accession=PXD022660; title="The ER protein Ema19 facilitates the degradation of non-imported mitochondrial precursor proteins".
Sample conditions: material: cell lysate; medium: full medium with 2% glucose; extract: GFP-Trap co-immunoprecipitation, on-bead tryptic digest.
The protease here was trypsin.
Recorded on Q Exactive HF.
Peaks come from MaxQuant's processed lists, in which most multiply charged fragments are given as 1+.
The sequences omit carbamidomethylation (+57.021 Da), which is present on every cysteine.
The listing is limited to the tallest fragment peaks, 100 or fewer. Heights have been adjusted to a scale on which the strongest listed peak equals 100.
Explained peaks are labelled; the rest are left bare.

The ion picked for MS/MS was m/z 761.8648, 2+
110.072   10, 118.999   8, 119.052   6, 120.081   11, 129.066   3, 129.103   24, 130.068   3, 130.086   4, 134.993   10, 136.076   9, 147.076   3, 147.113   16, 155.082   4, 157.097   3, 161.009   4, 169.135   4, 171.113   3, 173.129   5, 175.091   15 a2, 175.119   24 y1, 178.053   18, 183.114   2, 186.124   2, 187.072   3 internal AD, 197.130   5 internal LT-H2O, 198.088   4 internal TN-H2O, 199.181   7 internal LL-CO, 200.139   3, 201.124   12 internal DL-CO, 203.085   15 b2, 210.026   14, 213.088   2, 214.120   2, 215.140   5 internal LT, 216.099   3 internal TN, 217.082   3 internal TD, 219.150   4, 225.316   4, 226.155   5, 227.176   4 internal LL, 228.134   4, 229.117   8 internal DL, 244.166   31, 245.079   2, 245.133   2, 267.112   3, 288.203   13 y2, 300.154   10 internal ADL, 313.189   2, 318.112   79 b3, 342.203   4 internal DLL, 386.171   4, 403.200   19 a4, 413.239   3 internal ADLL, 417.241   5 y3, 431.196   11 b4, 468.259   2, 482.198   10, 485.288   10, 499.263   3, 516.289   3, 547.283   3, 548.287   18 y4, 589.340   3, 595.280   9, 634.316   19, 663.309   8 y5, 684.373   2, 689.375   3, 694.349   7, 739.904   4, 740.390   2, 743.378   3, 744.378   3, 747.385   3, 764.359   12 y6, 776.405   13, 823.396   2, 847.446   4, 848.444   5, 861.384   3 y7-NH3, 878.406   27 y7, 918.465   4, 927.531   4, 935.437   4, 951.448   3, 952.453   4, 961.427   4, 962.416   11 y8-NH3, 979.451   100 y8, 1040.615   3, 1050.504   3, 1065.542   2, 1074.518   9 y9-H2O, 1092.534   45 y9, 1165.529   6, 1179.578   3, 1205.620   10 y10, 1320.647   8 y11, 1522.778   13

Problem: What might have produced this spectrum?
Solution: MADLLTNTDMEIR
Conf.: almost certain

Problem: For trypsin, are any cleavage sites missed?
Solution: No missed cleavages.

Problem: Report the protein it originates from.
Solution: Nucleolar protein 4 (NOP4, P37838, Saccharomyces cerevisiae), residues 428 to 440.

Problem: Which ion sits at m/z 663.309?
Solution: The peak at m/z 663.309 is the ion y5, which here means the last 5 residues (DMEIR), charge 1+.

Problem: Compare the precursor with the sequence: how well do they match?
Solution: Theoretical m/z 761.8656; mass error -1.1 ppm.